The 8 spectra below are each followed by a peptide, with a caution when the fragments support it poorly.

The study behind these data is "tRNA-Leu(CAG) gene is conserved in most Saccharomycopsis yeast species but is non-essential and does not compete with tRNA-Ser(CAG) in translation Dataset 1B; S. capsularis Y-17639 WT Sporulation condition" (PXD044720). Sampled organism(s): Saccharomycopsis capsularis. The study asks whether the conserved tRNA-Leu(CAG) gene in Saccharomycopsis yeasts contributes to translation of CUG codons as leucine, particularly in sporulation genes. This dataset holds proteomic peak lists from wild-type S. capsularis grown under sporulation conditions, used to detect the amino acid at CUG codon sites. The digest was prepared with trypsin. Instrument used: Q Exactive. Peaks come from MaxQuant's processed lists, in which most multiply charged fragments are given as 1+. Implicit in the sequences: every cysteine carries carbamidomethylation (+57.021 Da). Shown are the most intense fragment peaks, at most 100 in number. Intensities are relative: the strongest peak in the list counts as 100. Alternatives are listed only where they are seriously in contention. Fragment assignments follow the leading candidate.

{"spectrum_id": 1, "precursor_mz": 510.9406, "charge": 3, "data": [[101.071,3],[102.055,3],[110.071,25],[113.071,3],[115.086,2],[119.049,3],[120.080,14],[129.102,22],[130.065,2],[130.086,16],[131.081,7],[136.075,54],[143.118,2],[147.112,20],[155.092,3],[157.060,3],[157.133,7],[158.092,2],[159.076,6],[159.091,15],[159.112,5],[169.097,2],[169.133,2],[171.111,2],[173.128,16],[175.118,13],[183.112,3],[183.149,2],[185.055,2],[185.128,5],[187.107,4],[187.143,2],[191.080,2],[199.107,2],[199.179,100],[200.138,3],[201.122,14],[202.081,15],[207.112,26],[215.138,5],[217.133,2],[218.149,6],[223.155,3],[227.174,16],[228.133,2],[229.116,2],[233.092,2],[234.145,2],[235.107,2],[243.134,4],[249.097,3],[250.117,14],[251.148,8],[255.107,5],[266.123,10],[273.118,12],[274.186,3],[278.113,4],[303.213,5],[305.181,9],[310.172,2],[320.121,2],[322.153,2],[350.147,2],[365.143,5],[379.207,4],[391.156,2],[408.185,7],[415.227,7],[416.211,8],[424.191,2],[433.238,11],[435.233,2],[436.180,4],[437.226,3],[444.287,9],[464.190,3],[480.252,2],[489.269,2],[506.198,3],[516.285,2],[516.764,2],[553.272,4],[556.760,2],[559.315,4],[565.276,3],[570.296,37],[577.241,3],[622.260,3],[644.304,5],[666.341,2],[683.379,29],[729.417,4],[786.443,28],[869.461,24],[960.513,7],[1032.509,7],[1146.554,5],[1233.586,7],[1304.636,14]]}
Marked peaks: 147.112 y1 | 218.149 y2 | 305.181 y3 | 433.238 y4 | 570.296 y5 | 683.379 y6 | 869.461 y7 | 435.233 y7^2+ | 1032.509 y8 | 516.764 y8^2+ | 1146.554 y9 | 1233.586 y10 | 1304.636 y11 | 227.174 b2 | 129.102 y1-H2O | 130.086 y1-NH3 | 200.138 y2-H2O | 201.122 y2-NH3 | 415.227 y4-H2O | 416.211 y4-NH3 | 553.272 y5-NH3 | 565.276 y9-NH3^2+ | 644.304 y11-NH3^2+ | 199.179 a2 | 131.081 int. AS-CO | 157.133 int. IA-CO | 159.076 int. AS | 185.128 int. IA | 202.081 int. SN | 223.155 int. LH-CO | 250.117 int. NY-CO | 251.148 int. LH | 255.107 int. ASN-H2O | 266.123 int. HQ | 273.118 int. ASN | 278.113 int. NY | 322.153 int. YW-CO | 350.147 int. YW | 365.143 int. SNY | 379.207 int. LHQ | 424.191 int. HQSA | 436.180 int. ASNY | 437.226 int. WLH | 464.190 int. NYW | 101.071 imm. Q | 110.071 imm. H | 136.075 imm. Y | 159.091 imm. W
Suggested sequence: LIASNYWLHQSAK, probability 99%
Modifications: none; Mass error: +0.6 ppm; Share of listed intensity explained: 72%

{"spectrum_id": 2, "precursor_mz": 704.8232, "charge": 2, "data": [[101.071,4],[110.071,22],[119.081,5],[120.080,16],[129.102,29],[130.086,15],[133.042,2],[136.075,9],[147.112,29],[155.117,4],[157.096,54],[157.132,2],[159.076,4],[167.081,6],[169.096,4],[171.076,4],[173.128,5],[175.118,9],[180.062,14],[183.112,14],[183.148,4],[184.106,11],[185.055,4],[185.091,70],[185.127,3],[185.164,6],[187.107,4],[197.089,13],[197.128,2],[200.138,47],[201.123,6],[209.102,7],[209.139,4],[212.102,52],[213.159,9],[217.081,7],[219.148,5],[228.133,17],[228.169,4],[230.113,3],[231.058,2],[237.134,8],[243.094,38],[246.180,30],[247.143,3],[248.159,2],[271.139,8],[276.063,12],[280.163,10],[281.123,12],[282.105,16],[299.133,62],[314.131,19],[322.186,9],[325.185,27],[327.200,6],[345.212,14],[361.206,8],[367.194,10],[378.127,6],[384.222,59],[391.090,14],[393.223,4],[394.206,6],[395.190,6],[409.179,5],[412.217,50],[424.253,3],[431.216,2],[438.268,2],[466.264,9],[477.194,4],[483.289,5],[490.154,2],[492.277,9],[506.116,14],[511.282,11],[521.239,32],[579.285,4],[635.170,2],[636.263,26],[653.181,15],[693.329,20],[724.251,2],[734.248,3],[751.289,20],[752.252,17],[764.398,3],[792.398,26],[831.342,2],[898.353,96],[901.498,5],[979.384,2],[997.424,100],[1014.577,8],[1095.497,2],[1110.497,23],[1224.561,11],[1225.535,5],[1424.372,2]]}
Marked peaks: 147.112 y1 | 997.424 y9 | 1224.561 y11 | 185.091 b2 | 299.133 b3 | 412.217 b4 | 129.102 y1-H2O | 130.086 y1-NH3 | 167.081 b2-H2O | 281.123 b3-H2O | 282.105 b3-NH3 | 394.206 b4-H2O | 395.190 b4-NH3 | 157.096 a2 | 271.139 a3 | 384.222 a4 | 325.185 int. PNL | 120.080 imm. F
Suggested sequence: SPNLFMVDGGEDK, probability 85%
Modifications: none; Mass error: -1.5 ppm; Share of listed intensity explained: 39%

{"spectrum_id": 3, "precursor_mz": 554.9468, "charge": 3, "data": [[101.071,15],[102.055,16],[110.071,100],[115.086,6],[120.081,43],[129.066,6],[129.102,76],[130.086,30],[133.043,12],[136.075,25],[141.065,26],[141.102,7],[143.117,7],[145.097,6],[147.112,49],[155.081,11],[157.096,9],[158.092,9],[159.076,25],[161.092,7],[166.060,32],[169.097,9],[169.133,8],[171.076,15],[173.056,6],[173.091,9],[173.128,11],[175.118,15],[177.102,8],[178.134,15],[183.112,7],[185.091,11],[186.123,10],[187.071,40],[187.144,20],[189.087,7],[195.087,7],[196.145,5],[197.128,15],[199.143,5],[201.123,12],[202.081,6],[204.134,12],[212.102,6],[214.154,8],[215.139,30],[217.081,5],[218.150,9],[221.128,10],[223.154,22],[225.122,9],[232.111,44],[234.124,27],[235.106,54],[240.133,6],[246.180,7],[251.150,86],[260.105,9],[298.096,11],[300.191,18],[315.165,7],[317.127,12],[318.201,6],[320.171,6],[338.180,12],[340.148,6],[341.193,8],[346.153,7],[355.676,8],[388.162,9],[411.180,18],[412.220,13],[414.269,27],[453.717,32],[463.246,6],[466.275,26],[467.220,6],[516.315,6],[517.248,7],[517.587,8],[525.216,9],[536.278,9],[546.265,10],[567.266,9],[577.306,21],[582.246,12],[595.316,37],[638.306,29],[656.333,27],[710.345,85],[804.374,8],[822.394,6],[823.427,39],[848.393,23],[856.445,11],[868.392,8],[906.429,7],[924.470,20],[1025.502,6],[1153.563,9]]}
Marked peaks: 147.112 y1 | 466.275 y3 | 595.316 y4 | 710.345 y5 | 355.676 y5^2+ | 823.427 y6 | 412.220 y6^2+ | 924.470 y7 | 517.248 y13^3+ | 251.150 b2 | 411.180 b3 | 567.266 b5 | 638.306 b6 | 129.102 y1-H2O | 130.086 y1-NH3 | 577.306 y4-H2O | 822.394 b8-H2O | 223.154 a2 | 317.127 int. CVG | 388.162 int. CVGA | 102.055 imm. E | 110.071 imm. H | 133.043 imm. C(cam) | 136.075 imm. Y | 517.587 y13^3+ 13C
Suggested sequence: LHCVGATTIDEYRK, probability 99%
Modifications: only the fixed ones; Mass error: -0.6 ppm; Share of listed intensity explained: 44%

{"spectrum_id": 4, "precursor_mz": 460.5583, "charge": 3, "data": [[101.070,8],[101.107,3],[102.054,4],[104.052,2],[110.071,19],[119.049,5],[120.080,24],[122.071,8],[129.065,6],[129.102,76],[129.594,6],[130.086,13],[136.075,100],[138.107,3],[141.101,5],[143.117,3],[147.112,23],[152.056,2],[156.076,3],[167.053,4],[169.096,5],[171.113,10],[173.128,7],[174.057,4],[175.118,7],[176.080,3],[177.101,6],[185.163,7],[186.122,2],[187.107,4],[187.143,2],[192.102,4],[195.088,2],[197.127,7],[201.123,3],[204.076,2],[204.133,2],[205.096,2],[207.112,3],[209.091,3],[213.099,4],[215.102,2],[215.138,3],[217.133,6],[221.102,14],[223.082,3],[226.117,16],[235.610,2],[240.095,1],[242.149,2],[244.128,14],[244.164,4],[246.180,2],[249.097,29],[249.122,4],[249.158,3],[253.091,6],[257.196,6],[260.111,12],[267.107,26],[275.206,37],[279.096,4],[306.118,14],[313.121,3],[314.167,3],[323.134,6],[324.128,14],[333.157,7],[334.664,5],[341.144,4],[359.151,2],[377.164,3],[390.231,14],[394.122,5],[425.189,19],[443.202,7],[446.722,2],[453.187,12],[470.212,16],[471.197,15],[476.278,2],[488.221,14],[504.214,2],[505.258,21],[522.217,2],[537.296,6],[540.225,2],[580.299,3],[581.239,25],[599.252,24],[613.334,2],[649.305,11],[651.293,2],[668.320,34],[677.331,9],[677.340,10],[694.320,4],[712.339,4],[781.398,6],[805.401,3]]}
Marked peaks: 147.112 y1 | 275.206 y2 | 138.107 y2^2+ | 390.231 y3 | 505.258 y4 | 668.320 y5 | 334.664 y5^2+ | 781.398 y6 | 267.107 b2 | 324.128 b3 | 471.197 b4 | 599.252 b5 | 712.339 b6 | 129.102 y1-H2O | 130.086 y1-NH3 | 257.196 y2-H2O | 129.594 y2-NH3^2+ | 187.107 y3-NH3^2+ | 244.128 y4-H2O^2+ | 651.293 y5-NH3 | 446.722 y7-NH3^2+ | 249.097 b2-H2O | 306.118 b3-H2O | 453.187 b4-H2O | 581.239 b5-H2O | 694.320 b6-H2O | 102.054 a1 | 443.202 a4 | 177.101 int. GF-CO | 195.088 int. HG | 205.096 int. GF | 242.149 int. QI | 279.096 int. YD | 359.151 int. DDK | 394.122 int. YDD | 470.212 int. HGFQ | 522.217 int. YDDK | 101.070 imm. Q | 101.107 imm. K | 110.071 imm. H | 120.080 imm. F | 136.075 imm. Y
Suggested sequence: EHGFQIYDDKK, probability 99%
Modifications: none; Mass error: +1.0 ppm; Share of listed intensity explained: 68%

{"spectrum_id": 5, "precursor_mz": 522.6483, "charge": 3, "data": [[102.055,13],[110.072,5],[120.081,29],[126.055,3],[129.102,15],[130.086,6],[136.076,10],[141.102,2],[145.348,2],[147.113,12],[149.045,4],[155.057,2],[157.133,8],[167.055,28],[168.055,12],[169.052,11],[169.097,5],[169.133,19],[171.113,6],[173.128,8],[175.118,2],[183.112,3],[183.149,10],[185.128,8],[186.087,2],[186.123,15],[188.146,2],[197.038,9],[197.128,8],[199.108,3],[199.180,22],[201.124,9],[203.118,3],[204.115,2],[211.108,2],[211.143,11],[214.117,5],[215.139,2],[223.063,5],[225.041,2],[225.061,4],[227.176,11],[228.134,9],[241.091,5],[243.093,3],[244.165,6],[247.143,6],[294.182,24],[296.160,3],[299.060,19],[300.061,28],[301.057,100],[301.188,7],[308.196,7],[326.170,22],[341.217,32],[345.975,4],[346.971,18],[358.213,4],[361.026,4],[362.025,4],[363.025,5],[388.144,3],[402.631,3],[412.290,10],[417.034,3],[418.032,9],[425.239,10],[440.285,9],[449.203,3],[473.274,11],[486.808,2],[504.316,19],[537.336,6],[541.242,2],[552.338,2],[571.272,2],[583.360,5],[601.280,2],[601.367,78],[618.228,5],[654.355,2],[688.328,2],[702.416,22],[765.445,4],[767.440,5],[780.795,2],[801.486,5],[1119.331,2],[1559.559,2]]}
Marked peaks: 147.113 y1 | 294.182 y2 | 504.316 y4 | 601.367 y5 | 301.188 y5^2+ | 702.416 y6 | 801.486 y7 | 227.176 b2 | 341.217 b3 | 440.285 b4 | 537.336 b5 | 765.445 b7 | 129.102 y1-H2O | 130.086 y1-NH3 | 199.180 a2 | 412.290 a4 | 296.160 int. TPP | 308.196 int. PPL | 326.170 int. PVE | 358.213 int. PLF | 425.239 int. VPVE | 102.055 imm. E | 120.081 imm. F
Suggested sequence: IINVPVEVTPPLFK, probability 99%
Modifications: none; Mass error: +0.1 ppm; Share of listed intensity explained: 42%

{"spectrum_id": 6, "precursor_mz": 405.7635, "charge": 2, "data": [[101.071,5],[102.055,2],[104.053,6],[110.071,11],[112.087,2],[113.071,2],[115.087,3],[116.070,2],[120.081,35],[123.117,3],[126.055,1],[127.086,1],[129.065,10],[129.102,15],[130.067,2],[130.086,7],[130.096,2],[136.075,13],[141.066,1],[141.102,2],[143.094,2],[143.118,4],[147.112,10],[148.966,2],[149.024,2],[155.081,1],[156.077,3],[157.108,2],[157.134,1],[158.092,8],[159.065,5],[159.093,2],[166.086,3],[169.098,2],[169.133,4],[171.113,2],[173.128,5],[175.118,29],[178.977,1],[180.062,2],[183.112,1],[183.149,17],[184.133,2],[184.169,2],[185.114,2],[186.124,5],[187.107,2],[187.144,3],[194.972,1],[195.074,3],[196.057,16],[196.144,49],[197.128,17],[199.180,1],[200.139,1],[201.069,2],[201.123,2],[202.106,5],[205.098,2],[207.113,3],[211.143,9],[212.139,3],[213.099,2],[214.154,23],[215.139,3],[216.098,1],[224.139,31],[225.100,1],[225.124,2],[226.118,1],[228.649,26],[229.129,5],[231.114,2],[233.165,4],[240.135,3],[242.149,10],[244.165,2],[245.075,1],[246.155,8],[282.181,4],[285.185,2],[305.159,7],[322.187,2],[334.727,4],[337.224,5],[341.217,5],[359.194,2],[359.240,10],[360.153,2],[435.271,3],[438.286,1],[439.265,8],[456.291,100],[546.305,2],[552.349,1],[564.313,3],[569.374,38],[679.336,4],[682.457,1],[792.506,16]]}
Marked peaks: 175.118 y1 | 246.155 y2 | 359.240 y3 | 456.291 y4 | 228.649 y4^2+ | 569.374 y5 | 682.457 y6 | 242.149 b2 | 157.108 y1-H2O | 158.092 y1-NH3 | 229.129 y2-NH3 | 439.265 y4-NH3 | 552.349 y5-NH3 | 224.139 b2-H2O | 225.124 b2-NH3 | 337.224 b3-H2O | 101.071 a1 | 214.154 a2 | 183.149 int. IP-CO | 211.143 int. IP | 282.181 int. PIA | 112.087 imm. R-NH3
Suggested sequence: QIIPIAR, probability 99%
Modifications: none; Mass error: +0.2 ppm; Share of listed intensity explained: 49%

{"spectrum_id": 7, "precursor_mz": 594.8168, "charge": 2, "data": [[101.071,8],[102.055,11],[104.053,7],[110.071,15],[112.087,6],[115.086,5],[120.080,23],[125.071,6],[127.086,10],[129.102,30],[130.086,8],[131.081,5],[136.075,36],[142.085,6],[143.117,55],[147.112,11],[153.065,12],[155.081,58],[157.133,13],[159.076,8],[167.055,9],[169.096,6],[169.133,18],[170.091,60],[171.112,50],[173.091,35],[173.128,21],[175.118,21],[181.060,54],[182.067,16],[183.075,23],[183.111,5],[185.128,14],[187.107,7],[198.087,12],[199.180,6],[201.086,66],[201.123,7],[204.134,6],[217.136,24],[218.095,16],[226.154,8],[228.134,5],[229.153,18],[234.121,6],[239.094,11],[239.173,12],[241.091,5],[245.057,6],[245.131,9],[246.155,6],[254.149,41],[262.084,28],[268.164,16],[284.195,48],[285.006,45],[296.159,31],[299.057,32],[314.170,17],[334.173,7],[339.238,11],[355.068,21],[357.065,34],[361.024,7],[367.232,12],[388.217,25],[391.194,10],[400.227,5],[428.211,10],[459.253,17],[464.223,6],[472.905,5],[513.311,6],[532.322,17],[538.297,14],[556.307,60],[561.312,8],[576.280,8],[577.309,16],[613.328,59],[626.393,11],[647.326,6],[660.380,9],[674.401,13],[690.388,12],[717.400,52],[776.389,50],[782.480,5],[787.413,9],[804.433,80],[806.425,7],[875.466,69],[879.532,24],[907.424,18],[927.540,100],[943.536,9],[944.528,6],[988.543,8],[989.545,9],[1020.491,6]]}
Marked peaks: 175.118 y1 | 246.155 y2 | 561.312 y5 | 674.401 y6 | 927.540 y9 | 262.084 b2 | 198.087 b2-CH4SO | 245.057 b2-NH3 | 104.053 imm. M | 112.087 imm. R-NH3
Suggested sequence: NM(ox)PGVLIAMAR, probability 80%; or NMPGVLIAM(ox)AR, probability 10%
The doubt is over which residue is modified.

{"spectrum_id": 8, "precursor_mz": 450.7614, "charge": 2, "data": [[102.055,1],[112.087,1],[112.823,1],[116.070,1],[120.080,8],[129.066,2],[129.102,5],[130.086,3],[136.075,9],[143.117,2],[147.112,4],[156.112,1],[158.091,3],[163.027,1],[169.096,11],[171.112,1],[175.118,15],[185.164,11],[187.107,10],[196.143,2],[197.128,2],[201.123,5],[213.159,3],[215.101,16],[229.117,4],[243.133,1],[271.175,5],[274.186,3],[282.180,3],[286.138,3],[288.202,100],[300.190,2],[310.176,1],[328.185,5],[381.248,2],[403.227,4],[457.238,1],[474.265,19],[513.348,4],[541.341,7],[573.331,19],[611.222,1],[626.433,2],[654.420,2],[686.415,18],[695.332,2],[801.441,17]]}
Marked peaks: 175.118 y1 | 288.202 y2 | 403.227 y3 | 474.265 y4 | 573.331 y5 | 686.415 y6 | 801.441 y7 | 215.101 b2 | 328.185 b3 | 158.091 y1-NH3 | 271.175 y2-NH3 | 457.238 y4-NH3 | 310.176 b3-H2O | 187.107 a2 | 300.190 a3 | 143.117 int. VA-CO | 171.112 int. VA | 185.164 int. LV-CO | 201.123 int. DL-CO | 213.159 int. LV | 229.117 int. DL | 286.138 int. VAD | 112.087 imm. R-NH3
Suggested sequence: VDLVADIR, probability 99%
Modifications: none; Mass error: +0.7 ppm; Share of listed intensity explained: 77%